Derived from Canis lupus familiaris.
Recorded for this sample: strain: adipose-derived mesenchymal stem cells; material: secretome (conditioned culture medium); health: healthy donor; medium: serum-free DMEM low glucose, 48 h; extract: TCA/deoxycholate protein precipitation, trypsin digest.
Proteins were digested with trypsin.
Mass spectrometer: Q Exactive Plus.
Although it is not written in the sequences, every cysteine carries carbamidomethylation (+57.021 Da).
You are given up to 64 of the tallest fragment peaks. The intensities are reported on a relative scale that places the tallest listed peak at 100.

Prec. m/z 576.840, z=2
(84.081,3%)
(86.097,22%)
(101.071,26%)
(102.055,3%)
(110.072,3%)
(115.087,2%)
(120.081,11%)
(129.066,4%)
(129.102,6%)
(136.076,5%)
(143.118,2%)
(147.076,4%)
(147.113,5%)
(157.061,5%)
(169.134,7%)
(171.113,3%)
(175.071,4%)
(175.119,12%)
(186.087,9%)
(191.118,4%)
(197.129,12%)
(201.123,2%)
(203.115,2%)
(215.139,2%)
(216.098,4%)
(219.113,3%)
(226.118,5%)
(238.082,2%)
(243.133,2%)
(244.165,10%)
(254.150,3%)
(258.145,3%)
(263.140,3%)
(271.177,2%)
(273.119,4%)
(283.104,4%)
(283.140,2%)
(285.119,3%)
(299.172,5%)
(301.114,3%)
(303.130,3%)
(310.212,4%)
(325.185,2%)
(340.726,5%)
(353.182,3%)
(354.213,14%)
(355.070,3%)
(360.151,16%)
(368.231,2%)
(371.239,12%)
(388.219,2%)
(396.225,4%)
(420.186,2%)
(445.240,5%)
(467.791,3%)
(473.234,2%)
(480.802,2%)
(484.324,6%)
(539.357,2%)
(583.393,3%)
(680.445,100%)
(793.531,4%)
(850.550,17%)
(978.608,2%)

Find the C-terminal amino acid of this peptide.
R, arginine.

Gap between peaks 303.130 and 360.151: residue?
Between the peaks lies a gap of 57.021, matching glycine (G), for which the residue mass is 57.021.

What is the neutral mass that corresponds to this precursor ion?
Subtract 1.00728 from the m/z and multiply the result by 2: 1151.665 Da.

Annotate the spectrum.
{"175.119": "y1 +R", "371.239": "y3 +PV", "484.324": "y4 +L", "583.393": "y5 +V", "680.445": "y6 +P", "340.726": "y6++", "793.531": "y7 +L", "850.550": "y8 +G", "978.608": "y9 +Q", "175.071": "b2 +SS", "303.130": "b3 +Q", "360.151": "b4 +G", "473.234": "b5 +L", "354.213": "y3-NH3", "157.061": "b2-H2O", "285.119": "b3-H2O", "147.076": "a2", "445.240": "a5", "143.118": "int. GL-CO", "169.134": "int. PV-CO", "171.113": "int. GL", "186.087": "int. QG", "197.129": "int. PV", "216.098": "int. SQ", "273.119": "int. SQG", "299.172": "int. QGL", "310.212": "int. LPV", "396.225": "int. QGLP", "86.097": "immonium L/I", "101.071": "immonium Q"}

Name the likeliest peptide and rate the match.
SSQGLPVLPVR
Conf.: confident

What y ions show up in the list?
y1, y3, y4, y5, y6, y7, y8 and y9.

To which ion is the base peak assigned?
The identity of the m/z 680.445 peak is y6: the last 6 residues (PVLPVR), charge 1+.